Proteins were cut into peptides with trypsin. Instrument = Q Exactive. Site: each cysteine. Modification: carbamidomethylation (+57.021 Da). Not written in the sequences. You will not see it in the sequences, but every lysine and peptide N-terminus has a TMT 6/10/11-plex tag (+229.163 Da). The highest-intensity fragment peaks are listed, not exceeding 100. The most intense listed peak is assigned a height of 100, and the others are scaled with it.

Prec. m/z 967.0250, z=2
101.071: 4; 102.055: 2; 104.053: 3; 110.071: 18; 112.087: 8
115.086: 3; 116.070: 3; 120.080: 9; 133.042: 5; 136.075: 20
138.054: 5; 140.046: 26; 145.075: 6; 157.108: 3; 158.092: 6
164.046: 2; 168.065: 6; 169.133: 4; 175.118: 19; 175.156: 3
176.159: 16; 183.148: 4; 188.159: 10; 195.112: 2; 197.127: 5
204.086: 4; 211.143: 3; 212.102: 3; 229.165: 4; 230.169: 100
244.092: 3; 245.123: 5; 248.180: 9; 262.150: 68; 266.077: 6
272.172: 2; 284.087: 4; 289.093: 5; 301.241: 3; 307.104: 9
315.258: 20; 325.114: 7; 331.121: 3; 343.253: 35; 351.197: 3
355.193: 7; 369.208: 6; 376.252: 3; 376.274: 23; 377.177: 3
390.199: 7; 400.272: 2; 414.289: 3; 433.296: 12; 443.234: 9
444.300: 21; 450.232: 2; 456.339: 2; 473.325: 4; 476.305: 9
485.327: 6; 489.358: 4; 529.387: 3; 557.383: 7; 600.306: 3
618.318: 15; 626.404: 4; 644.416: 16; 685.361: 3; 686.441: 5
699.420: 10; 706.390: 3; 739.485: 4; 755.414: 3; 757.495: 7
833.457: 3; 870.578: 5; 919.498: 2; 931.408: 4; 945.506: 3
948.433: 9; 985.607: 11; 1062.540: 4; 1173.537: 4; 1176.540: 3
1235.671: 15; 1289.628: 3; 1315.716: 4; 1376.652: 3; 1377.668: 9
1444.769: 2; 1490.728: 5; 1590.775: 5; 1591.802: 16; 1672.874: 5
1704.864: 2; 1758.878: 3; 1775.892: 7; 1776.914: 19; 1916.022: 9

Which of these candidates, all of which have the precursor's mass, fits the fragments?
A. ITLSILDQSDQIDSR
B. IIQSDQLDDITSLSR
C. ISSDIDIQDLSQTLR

It's A: ITLSILDQSDQIDSR. Matches among the b and y ions: 17 for A, 5 for B and 3 for C.

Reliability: high, 99%
Ions assigned:
immonium Q 101.071
immonium R-NH3 112.087
y1-H2O 157.108
y1-NH3 158.092
y1 175.118
cleaved tag 230.169
y2-NH3 245.123
y2 262.150
a1 315.258
int(DQS) 331.121
b1 343.253
y3 377.177
b2 444.300
a3 529.387
b3 557.383
y5-H2O 600.306
y5 618.318
b4-H2O 626.404
b4 644.416
b5-H2O 739.485
b5 757.495
b6 870.578
y8-NH3 931.408
y8 948.433
b7 985.607
y10 1176.540
y11 1289.628
b10 1315.716
y12 1376.652
y14 1590.775